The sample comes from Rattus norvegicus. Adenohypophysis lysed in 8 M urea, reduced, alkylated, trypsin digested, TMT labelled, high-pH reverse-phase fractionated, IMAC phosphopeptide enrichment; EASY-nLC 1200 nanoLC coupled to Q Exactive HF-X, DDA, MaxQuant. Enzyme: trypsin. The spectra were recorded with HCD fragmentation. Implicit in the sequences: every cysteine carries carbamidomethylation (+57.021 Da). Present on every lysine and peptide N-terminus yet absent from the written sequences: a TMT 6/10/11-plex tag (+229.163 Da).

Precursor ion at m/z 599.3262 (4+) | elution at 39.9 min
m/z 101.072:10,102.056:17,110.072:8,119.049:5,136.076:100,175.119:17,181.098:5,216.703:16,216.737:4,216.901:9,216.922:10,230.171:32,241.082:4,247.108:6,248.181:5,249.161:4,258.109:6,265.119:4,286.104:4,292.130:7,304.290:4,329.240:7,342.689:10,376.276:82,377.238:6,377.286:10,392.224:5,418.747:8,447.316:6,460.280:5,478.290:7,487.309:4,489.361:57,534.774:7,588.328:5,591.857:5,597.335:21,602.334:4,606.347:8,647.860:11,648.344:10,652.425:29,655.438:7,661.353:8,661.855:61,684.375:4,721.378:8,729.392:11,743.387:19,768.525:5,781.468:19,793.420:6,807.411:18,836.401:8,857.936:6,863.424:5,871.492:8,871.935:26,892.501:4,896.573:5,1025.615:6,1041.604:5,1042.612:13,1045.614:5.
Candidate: FTQDDKEYQEYLK (prob. 0.99)
Modifications: only the fixed ones
Formula: C101[13C]12H171N20[15N]3O33
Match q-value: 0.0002
Measured neutral mass: 2393.276 Da
Order not shown by the fragments: none
Ions assigned: y1 = 376.276; y2 = 489.361; y3 = 652.425; y4 = 781.468; b1 = 377.238; b2 = 478.290; b3 = 606.347; b4 = 721.378; b5 = 836.401; b6++ = 597.335; b7++ = 661.855; b8++ = 743.387; b9++ = 807.411; b10++ = 871.935; y5-NH3 = 892.501; b2-H2O = 460.280; b10-NH3++ = 863.424; int QE = 258.109; int YQ = 292.130; int KE = 487.309; int DKE = 602.334; immonium Q = 101.072; immonium E = 102.056; immonium Y = 136.076; whole tag = 230.171